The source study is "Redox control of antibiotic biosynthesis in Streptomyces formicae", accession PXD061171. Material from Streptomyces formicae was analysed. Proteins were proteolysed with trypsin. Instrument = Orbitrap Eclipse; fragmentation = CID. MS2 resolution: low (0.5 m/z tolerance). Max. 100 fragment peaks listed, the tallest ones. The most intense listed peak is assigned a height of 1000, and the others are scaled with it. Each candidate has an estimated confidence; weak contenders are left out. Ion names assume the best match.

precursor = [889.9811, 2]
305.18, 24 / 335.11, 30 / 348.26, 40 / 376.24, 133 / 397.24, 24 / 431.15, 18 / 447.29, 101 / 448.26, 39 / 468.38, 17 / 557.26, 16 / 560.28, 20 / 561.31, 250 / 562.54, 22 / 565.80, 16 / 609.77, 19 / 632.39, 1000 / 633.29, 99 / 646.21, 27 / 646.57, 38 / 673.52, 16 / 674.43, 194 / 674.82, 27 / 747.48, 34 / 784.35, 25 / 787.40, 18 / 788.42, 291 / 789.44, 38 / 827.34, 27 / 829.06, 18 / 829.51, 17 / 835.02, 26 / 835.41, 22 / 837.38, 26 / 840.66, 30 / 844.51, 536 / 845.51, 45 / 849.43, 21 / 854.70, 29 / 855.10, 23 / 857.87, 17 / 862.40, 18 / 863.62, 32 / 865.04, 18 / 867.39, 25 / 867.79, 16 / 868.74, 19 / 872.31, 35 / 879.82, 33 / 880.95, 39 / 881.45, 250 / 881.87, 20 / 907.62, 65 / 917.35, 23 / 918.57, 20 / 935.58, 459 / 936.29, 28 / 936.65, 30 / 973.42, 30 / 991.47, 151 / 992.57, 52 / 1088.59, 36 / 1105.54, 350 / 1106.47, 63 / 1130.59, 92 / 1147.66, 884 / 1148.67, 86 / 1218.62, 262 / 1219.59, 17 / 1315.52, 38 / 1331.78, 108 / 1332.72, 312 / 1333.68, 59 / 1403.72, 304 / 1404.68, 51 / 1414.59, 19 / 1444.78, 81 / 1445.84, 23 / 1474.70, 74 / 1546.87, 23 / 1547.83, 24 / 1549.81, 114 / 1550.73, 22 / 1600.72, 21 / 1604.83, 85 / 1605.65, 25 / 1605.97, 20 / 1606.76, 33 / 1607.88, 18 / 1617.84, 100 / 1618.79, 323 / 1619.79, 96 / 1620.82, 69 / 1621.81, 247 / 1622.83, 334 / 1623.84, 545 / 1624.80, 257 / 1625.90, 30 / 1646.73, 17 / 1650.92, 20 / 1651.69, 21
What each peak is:
335.11,y2
448.26,y3
632.39,y5
747.48,y6
844.51,y7
991.47,y8
1105.54,y9
1332.72,y11
1403.72,y12
376.24,b1
447.29,b2
674.43,b4
788.42,b5
935.58,b6
1147.66,b8
1331.78,b10
1444.78,b11
1604.83,b12
827.34,y7-NH3
973.42,y8-H2O
1088.59,y9-NH3
1130.59,b8-NH3
348.26,a1
907.62,a6
561.31,y4 or b3
1218.62,y10 or b9
880.95,precursor-H2O(2+)
633.29,y5 isotope
789.44,b5 isotope
845.51,y7 isotope
992.57,y8 isotope
1106.47,y9 isotope
1148.67,b8 isotope
1333.68,y11 isotope
1404.68,y12 isotope
1445.84,b11 isotope
1605.65,b12 isotope
What it could be:
1) [TMTpro]-AANINFPDALLC[Carbamidomethyl]R (high)
Chemical formula: C72[13C]7H128N20[15N]2O22S; Bond coverage: 10 of 12; Residues whose order the peaks leave open: N3-I4, A9-L10